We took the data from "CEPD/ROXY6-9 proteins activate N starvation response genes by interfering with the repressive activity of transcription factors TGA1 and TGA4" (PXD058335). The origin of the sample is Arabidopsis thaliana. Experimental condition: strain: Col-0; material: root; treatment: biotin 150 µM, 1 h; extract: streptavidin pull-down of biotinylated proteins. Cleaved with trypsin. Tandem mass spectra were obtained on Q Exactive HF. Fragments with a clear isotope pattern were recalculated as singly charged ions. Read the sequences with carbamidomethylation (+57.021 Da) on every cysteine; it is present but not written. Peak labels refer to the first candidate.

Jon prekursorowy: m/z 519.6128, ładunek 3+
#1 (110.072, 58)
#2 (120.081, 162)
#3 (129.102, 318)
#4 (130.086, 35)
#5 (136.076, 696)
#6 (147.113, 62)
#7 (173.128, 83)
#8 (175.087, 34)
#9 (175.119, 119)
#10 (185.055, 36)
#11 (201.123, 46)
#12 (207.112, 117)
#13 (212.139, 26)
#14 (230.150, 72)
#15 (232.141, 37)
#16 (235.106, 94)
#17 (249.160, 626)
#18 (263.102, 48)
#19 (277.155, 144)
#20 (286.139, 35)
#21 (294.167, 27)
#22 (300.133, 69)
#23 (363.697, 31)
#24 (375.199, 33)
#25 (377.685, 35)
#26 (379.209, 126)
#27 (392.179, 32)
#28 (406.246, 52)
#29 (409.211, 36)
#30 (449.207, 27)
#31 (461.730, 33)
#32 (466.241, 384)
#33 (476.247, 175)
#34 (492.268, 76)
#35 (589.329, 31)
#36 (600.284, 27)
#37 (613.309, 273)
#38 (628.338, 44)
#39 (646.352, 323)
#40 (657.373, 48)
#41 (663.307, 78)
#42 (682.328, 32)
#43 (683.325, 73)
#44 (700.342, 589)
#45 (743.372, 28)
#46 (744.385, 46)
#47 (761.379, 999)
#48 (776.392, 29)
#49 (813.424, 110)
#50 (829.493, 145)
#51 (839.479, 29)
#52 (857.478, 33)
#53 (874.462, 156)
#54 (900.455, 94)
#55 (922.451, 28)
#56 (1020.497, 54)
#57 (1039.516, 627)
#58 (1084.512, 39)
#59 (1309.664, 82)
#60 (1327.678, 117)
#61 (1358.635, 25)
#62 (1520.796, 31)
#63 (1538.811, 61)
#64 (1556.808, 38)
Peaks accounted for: 175.119 [y1]; 232.141 [y2]; 379.209 [y3]; 466.241 [y4]; 613.309 [y5]; 700.342 [y6]; 813.424 [y7]; 900.455 [y8]; 1327.678 [y11]; 230.150 [b2]; 657.373 [b5]; 682.328 [y6-18]; 1084.512 [y9-18]; 1309.664 [y11-18]; 212.139 [b2-18]; 363.697 [b6-18^2]; 839.479 [b7-18]; 120.081 [immonium F]
Sequence: TKKPW(+15.99)SLSFSFGR (70%); or something unlisted (30%)
Measured neutral mass: 1555.817 Da